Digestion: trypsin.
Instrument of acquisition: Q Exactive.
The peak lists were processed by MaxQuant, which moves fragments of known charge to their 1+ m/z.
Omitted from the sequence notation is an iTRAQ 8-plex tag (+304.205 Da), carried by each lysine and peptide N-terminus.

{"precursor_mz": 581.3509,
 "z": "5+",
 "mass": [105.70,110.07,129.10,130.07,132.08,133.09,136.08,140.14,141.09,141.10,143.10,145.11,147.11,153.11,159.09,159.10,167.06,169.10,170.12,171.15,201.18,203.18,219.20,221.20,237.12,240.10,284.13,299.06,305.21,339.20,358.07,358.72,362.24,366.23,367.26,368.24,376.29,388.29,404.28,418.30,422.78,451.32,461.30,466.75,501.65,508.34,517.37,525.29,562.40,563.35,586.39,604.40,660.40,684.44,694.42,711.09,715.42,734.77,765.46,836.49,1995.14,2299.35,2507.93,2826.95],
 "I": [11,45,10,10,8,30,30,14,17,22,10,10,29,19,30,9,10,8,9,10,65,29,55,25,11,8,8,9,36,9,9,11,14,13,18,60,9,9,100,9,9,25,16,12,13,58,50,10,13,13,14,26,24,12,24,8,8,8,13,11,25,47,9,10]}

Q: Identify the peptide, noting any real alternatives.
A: VLSPADKTN(+0.98)VKAAWGK (90%)

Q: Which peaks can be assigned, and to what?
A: 451.32: y1 | 508.34: y2 | 694.42: y3 | 765.46: y4 | 836.49: y5 | 684.44: y7++ | 711.09: y11+++ | 734.77: y12+++ | 2299.35: y13 | 404.28: b1 | 517.37: b2 | 604.40: b3 | 660.40: b7++ | 339.20: y3-NH3++ | 586.39: b3-H2O | 376.29: a1 | 284.13: internal-PAD | 159.09: immonium W | 305.21: intact tag

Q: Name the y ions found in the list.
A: y1, y2, y3, y4, y5, y7, y11, y12 and y13.